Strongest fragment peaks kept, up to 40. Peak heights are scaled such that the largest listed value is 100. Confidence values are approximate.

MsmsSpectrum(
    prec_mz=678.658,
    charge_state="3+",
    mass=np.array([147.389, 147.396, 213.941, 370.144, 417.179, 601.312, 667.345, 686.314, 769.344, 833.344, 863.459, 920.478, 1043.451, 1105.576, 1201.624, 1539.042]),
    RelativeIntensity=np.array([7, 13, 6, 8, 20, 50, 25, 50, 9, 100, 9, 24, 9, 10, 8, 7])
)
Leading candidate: SSRPEEM(+15.99)PPSGPVGTAYQK 0.90
Modifications: oxidation on M7; Monoisotopic mass: 2032.9524 Da; Matched intensity: 83%; Cleavages seen: 5 of 18; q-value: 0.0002; Observed mass: 2032.952 Da; Stretches of unproven order: S1-E6, P8-S10, P12-V13, G14-K19
Peak annotations: y6+ (667.345), y8+ (863.459), y9+ (920.478), y12+ (1201.624), y12++ (601.312), b6+ (686.314), b7+ (833.344), b7++ (417.179), b7-CH4SO+ (769.344)

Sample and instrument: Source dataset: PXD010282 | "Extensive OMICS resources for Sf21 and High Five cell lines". Species listed for the study: Spodoptera frugiperda and Trichoplusia ni. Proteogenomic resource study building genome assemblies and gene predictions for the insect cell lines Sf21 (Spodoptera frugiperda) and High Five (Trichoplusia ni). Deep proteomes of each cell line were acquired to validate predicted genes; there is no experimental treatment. The sample: strain: High Five; material: cells; extract: tryptic peptides, high pH reversed-phase prefractionated; method: MaxQuant Andromeda peak list, HCD FTMS. Enzyme used for proteolysis: trypsin. The peak lists were processed by MaxQuant, which moves fragments of known charge to their 1+ m/z.